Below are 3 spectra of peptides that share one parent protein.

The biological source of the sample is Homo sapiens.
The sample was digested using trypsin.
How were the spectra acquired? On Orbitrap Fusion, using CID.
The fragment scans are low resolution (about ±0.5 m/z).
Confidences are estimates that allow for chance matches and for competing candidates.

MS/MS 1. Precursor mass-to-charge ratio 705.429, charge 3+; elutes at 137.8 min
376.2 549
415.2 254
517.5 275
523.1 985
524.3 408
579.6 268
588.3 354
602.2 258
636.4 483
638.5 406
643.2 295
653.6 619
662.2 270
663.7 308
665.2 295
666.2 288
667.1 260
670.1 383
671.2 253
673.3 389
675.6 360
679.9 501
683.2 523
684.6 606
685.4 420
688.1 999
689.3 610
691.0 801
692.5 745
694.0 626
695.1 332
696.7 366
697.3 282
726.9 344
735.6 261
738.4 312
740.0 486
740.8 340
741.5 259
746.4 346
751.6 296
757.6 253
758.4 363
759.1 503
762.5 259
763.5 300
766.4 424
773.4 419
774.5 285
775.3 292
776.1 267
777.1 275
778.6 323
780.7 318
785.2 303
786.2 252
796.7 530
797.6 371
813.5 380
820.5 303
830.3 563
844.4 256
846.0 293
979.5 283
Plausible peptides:
- (tmt)-STAVK(ac)ALTGGIAHLFK(tmt) | 0.99
Marked peaks: y2+ (523.1), y1+ (376.2), b14++ (796.7), b13++ (740.0), y3+ (636.4), y4+ (773.4), y13++ (813.5), b5+ (758.4), b4+ (588.3), y10++ (643.2), b10++ (579.6), y5+ (844.4), b6++ (415.2)

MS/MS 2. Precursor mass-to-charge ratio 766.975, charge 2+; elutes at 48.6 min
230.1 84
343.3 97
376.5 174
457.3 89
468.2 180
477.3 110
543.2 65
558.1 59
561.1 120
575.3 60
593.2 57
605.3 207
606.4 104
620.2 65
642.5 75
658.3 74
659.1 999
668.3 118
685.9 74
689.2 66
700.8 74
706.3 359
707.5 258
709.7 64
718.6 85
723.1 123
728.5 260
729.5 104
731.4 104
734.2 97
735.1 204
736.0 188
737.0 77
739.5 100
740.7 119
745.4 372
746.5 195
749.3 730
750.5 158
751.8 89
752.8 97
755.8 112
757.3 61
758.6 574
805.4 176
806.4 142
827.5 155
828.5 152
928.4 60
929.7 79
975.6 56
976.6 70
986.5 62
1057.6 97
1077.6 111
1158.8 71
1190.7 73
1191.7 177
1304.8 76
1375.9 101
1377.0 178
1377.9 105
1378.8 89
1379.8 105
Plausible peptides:
- (tmt)-LNTK(ac)VTGATK(tmt) | 0.99
Marked peaks: y5+ (706.3), b4+ (728.5), y4+ (605.3), y6+ (805.4), b5+ (827.5), y2+ (477.3), b4+ iso1 (729.5), y4+ iso1 (606.4), b1+ (343.3), b2+ (457.3), y9+ (1190.7), b6+ (928.4), b3+ (558.1), y7+ (975.6)

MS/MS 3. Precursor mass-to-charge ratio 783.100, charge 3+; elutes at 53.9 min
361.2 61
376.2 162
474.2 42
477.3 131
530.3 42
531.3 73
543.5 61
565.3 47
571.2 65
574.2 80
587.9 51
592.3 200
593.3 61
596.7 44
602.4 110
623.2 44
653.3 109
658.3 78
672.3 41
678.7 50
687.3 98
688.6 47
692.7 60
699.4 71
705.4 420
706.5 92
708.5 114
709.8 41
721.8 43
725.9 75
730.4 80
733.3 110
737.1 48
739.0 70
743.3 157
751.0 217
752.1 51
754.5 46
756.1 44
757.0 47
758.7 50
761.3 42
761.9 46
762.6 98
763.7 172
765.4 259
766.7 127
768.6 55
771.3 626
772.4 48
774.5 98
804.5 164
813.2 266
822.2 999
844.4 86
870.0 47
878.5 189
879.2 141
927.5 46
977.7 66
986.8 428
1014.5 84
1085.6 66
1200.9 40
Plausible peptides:
- (tmt)-NQVTATK(ac)ADGGTQVIDTK(tmt) | 0.99
Marked peaks: b14++ (822.2), b17++ (986.8), y4+ (705.4), y3+ (592.3), b15++ (878.5), y5+ (804.5), y1+ (376.2), b5+ (743.3), y2+ (477.3), b12++ (708.5), y4-H2O+ (687.3), y4+ iso1 (706.5), b6+ (844.4), b7+ (1014.5), b8+ (1085.6), b3+ (571.2), y3+ iso1 (593.3), b4+ (672.3)

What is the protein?
Dihydrolipoyl dehydrogenase, mitochondrial (DLD, P09622).

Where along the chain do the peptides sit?
STAVKALTGGIAHLFK (128-143), NQVTATKADGGTQVIDTK (160-177), LNTKVTGATK (274-283).

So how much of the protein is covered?
Covered: 44 of 509 residues = 9%.